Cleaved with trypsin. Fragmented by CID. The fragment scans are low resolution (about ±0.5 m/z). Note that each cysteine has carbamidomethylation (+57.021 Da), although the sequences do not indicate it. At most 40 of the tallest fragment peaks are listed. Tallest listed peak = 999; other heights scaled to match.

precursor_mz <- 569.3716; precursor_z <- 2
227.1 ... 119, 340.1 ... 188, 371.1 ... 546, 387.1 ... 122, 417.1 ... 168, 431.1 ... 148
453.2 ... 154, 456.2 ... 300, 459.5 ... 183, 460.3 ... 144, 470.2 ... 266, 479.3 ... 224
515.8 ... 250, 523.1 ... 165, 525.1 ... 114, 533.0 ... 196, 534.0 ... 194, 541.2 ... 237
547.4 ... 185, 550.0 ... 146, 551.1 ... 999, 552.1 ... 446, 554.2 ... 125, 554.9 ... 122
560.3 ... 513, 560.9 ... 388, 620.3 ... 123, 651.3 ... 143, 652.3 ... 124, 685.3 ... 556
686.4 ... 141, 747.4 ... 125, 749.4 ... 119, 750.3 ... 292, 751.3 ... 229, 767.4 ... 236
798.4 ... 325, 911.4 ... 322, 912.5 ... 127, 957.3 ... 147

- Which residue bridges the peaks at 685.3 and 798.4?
  The difference is 113.1, which corresponds to leucine or isoleucine (L/I), residue mass 113.1.

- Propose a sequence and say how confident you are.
  1. LLLINTVPVR - 99%

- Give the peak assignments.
  685.3 -> y6 | 371.1 -> y3 | 560.3 -> p-H2O++ | 798.4 -> y7 | 911.4 -> y8 | 456.2 -> y8++ | 750.3 -> b7-NH3 | 470.2 -> y4 | 767.4 -> b7 | 340.1 -> b3 | 453.2 -> b4 or y4-NH3 | 651.3 -> b6-NH3 | 686.4 -> y6 13C | 912.5 -> y8 13C | 554.2 -> y5-NH3 | 227.1 -> b2 | 749.4 -> b7-H2O

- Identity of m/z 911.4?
  Ion: y8. m/z: 911.4. Corresponds to the last 8 residues (LINTVPVR), charge 1+.